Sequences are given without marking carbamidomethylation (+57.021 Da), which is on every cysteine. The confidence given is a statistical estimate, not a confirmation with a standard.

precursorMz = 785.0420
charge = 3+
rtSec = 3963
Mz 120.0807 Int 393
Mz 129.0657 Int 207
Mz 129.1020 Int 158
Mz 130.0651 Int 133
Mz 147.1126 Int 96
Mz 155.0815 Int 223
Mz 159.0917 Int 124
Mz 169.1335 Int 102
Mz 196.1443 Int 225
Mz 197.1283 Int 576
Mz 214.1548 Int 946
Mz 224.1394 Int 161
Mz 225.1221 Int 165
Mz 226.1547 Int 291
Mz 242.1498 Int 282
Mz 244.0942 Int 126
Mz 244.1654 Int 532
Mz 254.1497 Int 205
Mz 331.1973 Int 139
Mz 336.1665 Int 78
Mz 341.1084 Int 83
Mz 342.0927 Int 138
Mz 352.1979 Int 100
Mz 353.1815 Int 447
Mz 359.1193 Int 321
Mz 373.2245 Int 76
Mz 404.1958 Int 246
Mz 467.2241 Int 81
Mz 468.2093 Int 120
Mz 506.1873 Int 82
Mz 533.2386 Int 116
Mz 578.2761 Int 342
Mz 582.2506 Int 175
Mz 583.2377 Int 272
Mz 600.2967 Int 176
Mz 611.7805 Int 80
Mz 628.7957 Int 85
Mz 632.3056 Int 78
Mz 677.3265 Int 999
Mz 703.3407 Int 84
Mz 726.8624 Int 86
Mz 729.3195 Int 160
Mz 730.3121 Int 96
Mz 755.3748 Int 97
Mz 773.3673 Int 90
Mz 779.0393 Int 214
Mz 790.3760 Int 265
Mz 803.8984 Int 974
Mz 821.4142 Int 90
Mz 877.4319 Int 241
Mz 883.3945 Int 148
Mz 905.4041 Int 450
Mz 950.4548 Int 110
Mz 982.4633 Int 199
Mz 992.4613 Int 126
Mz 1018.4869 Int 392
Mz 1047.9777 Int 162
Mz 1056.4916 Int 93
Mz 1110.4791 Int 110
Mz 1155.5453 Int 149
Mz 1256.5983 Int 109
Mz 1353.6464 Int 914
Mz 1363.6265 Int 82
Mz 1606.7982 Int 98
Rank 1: QIQDDFPGVPTHLDSAVECPK
Certainty: confident, 99%
Mods: only the fixed ones; Elemental formula: C102H157N27O35S; Precursor error: -0.6 ppm; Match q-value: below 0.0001; Precursor neutral mass: 2352.104 Da
Ion assignments: 147.11 (y1) | 244.17 (y2) | 404.20 (y3) | 533.24 (y4) | 632.31 (y5) | 703.34 (y6) | 790.38 (y7) | 905.40 (y8) | 1018.49 (y9) | 1155.55 (y10) | 578.28 (y10 2+) | 1256.60 (y11) | 628.80 (y11 2+) | 1353.65 (y12) | 677.33 (y12 2+) | 726.86 (y13 2+) | 755.37 (y14 2+) | 1606.80 (y15) | 803.90 (y15 2+) | 877.43 (y16 2+) | 992.46 (y18 2+) | 1056.49 (y19 2+) | 242.15 (b2) | 129.10 (y1-H2O) | 226.15 (y2-H2O) | 1047.98 (y19-NH3 2+) | 224.14 (b2-H2O) | 225.12 (b2-NH3) | 352.20 (b3-H2O) | 353.18 (b3-NH3) | 467.22 (b4-H2O) | 468.21 (b4-NH3) | 582.25 (b5-H2O) | 583.24 (b5-NH3) | 729.32 (b6-H2O) | 883.39 (b8-H2O) | 982.46 (b9-H2O) | 773.37 (b14-H2O 2+) | 214.15 (a2) | 779.04 (prec-H2O 3+) | 155.08 (int PG) | 169.13 (int VP-CO) | 197.13 (int VP) | 244.09 (int QD) | 254.15 (int PGV) | 336.17 (int PTH) | 359.12 (int QDD) | 506.19 (int QDDF) | 120.08 (imm(F))

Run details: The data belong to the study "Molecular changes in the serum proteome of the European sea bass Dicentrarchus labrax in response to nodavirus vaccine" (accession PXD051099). Biological source: Dicentrarchus labrax. The digesting enzyme was trypsin. Analysis was carried out on Orbitrap Exploris 480.